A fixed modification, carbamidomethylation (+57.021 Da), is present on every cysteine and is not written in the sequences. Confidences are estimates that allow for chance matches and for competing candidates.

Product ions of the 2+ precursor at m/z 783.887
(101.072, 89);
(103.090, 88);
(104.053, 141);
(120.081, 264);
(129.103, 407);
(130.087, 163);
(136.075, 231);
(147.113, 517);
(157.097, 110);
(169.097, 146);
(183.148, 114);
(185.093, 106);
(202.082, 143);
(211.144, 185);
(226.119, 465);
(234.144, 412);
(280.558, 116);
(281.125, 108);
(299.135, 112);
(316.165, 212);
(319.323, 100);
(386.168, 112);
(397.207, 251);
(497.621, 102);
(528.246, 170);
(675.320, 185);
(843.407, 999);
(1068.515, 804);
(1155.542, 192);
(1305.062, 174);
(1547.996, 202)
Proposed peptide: LPSNSPQPAFMYSK
How sure: near certain
Monoisotopic mass: 1565.7548 Da; Share of listed intensity explained: 89%; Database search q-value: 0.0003; Observed mass: 1565.759 Da; Stretches of unproven order: L1-P2, S3-N4, P6-Q7, P8-A9
Annotated peaks: 101.072 (imm Q) | 104.053 (imm M) | 120.081 (imm F) | 129.103 (y1-H2O+) | 130.087 (y1-NH3+) | 136.075 (imm Y) | 147.113 (y1+) | 157.097 (int PS-CO) | 169.097 (int PA) | 183.148 (a2+) | 185.093 (int PS) | 202.082 (int SN) | 211.144 (b2+) | 226.119 (int PQ) | 234.144 (y2+) | 281.125 (int PSN-H2O) | 299.135 (int PSN) | 316.165 (int PAF) | 386.168 (int PSNS) | 397.207 (y3+) | 528.246 (y4+) | 675.320 (y5+) | 843.407 (y7+) | 1068.515 (y9+) | 1155.542 (y10+)

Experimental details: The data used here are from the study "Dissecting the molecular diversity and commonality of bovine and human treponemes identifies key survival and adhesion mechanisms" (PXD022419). The sample: organism: Treponema pedis; material: cell pellet. Proteins were digested with trypsin. Instrument | Q Exactive.